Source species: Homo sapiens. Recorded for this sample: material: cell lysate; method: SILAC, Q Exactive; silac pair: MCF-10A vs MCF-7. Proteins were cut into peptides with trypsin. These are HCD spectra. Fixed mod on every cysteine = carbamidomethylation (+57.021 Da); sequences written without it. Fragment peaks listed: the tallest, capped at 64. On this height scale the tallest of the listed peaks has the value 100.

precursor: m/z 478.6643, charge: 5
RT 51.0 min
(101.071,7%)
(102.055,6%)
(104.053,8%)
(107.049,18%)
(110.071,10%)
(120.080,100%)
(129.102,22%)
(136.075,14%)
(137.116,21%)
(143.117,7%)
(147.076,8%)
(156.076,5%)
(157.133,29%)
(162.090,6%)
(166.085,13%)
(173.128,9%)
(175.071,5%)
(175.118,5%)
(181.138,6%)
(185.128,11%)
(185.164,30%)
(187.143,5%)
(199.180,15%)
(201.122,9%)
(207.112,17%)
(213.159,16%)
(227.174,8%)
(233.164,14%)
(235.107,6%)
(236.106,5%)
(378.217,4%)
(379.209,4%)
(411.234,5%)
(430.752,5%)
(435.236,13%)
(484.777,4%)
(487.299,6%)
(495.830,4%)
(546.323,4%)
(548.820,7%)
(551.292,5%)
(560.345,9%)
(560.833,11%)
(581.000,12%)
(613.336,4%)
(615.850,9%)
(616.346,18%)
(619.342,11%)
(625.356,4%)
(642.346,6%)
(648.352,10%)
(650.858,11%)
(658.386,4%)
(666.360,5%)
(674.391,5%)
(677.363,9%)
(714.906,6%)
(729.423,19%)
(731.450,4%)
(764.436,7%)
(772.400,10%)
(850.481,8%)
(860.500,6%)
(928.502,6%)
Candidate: VLFSSN[+0.9840]GGVVKGFKFFQKDRK
Posterior probability: 99%
Formula: C112H173N29O29 | Calculated monoisotopic mass: 2388.2954 Da | Mass error: -4.3 ppm | Share of listed intensity explained: 40% | Protein: Polypyrimidine tract-binding protein 1 (PTBP1, P26599) | Position in protein: 498-518
Assignments: 674.391 -> y5 | 411.234 -> y6++ | 548.820 -> y8++ | 650.858 -> y10++ | 714.906 -> y11++ | 764.436 -> y12++ | 581.000 -> y15+++ | 928.502 -> y16++ | 619.342 -> y16+++ | 648.352 -> y17+++ | 677.363 -> y18+++ | 213.159 -> b2 | 129.102 -> y1-H2O | 642.346 -> y10-NH3++ | 185.164 -> a2 | 551.292 -> internal KFFQ | 101.071 -> immonium Q | 120.080 -> immonium F